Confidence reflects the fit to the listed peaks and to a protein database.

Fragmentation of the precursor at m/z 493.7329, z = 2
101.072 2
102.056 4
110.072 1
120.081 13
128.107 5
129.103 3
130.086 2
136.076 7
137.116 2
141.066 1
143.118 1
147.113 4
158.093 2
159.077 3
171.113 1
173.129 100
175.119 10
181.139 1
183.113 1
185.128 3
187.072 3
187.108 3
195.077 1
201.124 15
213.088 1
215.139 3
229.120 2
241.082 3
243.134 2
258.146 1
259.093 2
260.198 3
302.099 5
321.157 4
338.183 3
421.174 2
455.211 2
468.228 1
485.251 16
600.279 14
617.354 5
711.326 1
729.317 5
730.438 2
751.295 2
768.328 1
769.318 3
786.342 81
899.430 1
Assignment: SLGEDFYR
Assignment confidence: almost certain
Mods: none; Formula: C44H63N11O15; Share of listed intensity explained: 84%; Protein match: Zinc finger protein neuro-d4 (DPF1, Q92782); Order taken from the database: none
Ion assignments: 175.12: y1, 338.18: y2, 485.25: y3, 600.28: y4, 729.32: y5, 786.34: y6, 899.43: y7, 201.12: b2, 258.15: b3, 158.09: y1-NH3, 321.16: y2-NH3, 468.23: y3-NH3, 768.33: y6-H2O, 769.32: y6-NH3, 183.11: b2-H2O, 173.13: a2, 143.12: internal-LG-CO, 159.08: internal-GE-CO, 171.11: internal-LG, 187.07: internal-GE, 302.10: internal-GED, 102.06: immonium E, 120.08: immonium F, 136.08: immonium Y

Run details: The sample material stems from Homo sapiens. Recorded for this sample: material: cultured cells; method: SILAC triplex (light, medium, heavy), Q Exactive HCD DDA; mixed cell types: embryonic stem cells, embryonic stem cell-derived MSC, bone marrow-derived MSC; extract: nuclear protein fraction; fraction: 1. Peptides were fragmented with HCD.